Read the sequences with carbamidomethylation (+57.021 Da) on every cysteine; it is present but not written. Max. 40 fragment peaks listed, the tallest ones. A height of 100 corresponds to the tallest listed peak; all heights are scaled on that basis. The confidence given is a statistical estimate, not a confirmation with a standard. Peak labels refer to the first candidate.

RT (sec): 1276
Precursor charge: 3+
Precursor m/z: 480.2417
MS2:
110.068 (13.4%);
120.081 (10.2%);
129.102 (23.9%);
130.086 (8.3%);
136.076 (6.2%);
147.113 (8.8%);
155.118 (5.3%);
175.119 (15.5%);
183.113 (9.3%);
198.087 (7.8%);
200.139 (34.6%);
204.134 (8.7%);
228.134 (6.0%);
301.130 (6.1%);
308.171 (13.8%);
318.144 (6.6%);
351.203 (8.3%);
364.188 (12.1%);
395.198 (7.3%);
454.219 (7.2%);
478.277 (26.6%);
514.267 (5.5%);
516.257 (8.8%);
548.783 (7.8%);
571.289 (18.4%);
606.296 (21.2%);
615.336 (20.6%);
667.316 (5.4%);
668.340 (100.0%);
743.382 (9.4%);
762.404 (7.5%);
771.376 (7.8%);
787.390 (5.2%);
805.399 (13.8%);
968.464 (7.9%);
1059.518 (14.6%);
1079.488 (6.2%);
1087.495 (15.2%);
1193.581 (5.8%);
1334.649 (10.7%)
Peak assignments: 147.113 = y1 +K, 204.134 = y2 +G, 351.203 = y3 +F, 514.267 = y4 +Y, 571.289 = y5 +G, 668.340 = y6 +P, 805.399 = y7 +H, 968.464 = y8 +Y, 548.783 = y9^2 +K, 606.296 = y10^2 +D, 228.134 = b2 +NL, 771.376 = b6, 129.102 = y1-18, 130.086 = y1-17, 1193.581 = y10-18, 200.139 = a2, 743.382 = a6, 301.130 = internal-YH, 318.144 = internal-PGY, 120.081 = Imm-F, 136.076 = Imm-Y
Top candidate: NLDKYHPGYFGK [almost certain, 99%]
Molecular formula: C68H95N17O18; Share of listed intensity explained: 60%; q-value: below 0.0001; Protein: Large ribosomal subunit protein uL15 (SMACR_02651, A0A8S9A377); Residues: 44-55; Protein's organism: Sordaria macrospora; Precursor neutral mass: 1437.703 Da; Cleavage: one end was not made by the enzyme

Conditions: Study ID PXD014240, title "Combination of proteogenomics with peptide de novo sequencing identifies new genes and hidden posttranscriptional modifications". Sample species: Sordaria macrospora. Conditions of this sample: strain: R19027 (wild type); genotype: wild type; genome: PRJNA391581; material: mycelium; time: 7 days; medium: BMM liquid medium; method: trypsin digestion, pH 8. Digested with trypsin.